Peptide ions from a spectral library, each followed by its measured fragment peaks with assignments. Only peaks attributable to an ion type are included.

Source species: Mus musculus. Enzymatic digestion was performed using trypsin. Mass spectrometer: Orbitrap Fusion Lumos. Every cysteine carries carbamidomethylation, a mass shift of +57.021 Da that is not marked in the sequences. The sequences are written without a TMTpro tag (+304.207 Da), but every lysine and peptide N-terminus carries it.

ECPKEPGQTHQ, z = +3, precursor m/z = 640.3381
110.072 100 imm. H
147.078 9 y_1
239.114 15 internal-TH
284.138 22 y_2
305.215 11 tag ion
385.189 9 y_3
406.264 6 a_1
434.261 23 b_1
562.327 13 b_4^2
566.302 6 a_2
594.293 14 b_2
626.851 29 b_5^2
667.321 7 y_6
Confidence: firm

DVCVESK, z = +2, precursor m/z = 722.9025
260.108 7 internal-VC
305.214 38 tag ion
420.244 100 b_1
451.322 35 y_1
519.311 38 b_2
538.354 56 y_2
651.349 14 a_3
667.401 41 y_3
679.344 66 b_3
750.416 17 a_4
766.464 17 y_4
778.412 45 b_4
907.454 49 b_5
926.501 24 y_5
994.495 10 b_6
1025.566 15 y_6
Confidence: firm